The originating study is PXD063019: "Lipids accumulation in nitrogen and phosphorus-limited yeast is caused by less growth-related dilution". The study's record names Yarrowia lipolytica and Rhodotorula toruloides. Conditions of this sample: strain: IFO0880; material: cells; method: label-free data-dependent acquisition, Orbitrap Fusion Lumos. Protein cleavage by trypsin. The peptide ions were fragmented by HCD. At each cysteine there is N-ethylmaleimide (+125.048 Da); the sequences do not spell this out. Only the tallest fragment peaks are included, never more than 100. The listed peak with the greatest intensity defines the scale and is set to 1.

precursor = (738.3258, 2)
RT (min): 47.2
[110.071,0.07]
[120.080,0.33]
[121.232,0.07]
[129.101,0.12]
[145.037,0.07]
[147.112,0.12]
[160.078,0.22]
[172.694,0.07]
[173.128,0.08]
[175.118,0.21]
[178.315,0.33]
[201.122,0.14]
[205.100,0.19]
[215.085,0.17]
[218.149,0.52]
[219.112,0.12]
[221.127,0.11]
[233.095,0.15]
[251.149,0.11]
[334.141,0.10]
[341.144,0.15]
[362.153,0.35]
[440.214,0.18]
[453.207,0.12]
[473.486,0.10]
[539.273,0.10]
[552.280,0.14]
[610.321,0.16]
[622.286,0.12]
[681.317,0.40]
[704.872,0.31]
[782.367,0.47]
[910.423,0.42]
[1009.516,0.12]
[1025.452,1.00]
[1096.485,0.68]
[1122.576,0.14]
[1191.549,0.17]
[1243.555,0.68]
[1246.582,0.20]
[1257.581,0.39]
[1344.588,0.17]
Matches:
1) MTFADQTEVYDR, 0.99
Modifications: none; Chemical formula: C63H94N16O23S; Monoisotopic mass: 1474.6398 Da; Share of listed intensity explained: 57%; Bond coverage: 9 of 11; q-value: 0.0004; Order not fixed by the main ion series: M1-T2, Y10-D11
What each peak is: 120.08 [immonium F], 175.12 [y1], 205.10 [a2], 215.09 [b2-18], 219.11 [internal FA], 233.10 [b2], 334.14 [internal FAD], 362.15 [b3-18], 453.21 [y3], 552.28 [y4], 622.29 [y10^2], 681.32 [y5], 782.37 [y6], 910.42 [y7], 1025.45 [y8], 1096.49 [y9], 1243.56 [y10]